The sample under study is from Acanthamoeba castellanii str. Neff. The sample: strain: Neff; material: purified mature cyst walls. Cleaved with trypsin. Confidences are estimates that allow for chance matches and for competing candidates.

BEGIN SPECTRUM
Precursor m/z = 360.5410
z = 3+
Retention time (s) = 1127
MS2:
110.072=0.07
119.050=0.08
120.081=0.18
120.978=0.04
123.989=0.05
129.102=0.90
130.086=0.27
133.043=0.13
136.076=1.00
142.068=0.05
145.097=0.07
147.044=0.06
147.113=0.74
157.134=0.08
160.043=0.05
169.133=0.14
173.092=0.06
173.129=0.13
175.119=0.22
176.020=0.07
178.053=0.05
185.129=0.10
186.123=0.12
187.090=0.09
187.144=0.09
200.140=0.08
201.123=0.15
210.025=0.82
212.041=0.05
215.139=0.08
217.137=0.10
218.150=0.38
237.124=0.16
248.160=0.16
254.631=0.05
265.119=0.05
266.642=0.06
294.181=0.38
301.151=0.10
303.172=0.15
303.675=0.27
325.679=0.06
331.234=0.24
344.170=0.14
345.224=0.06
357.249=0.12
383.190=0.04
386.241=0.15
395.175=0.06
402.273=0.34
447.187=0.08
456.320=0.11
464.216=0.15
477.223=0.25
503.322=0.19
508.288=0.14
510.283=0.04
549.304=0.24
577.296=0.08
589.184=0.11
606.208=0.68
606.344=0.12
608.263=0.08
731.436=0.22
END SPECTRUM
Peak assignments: 129.102 = y(1)-H2O | 130.086 = y(1)-NH3 | 136.076 = imm(Y) | 147.113 = y(1) | 200.140 = y(2)-H2O | 201.123 = y(2)-NH3 | 218.150 = y(2) | 301.151 = int GKD | 331.234 = y(3) | 402.273 = y(4) | 447.187 = b(4)-NH3 | 464.216 = b(4) | 503.322 = y(5) | 549.304 = a(5) | 577.296 = b(5) | 731.436 = y(7)
Best hit: YGKDITALAK, high, 99%
Modifications: none
Formula: C49H82N12O15
Monoisotopic mass: 1078.6023 Da
Backbone bonds with an ion: 7 of 9
Source protein: ATPase with chaperone activity, putative (ACA1_369850, L8GZ67)
Location: 63-72
Protein's organism: Acanthamoeba castellanii
Order taken from the database: Y1-K3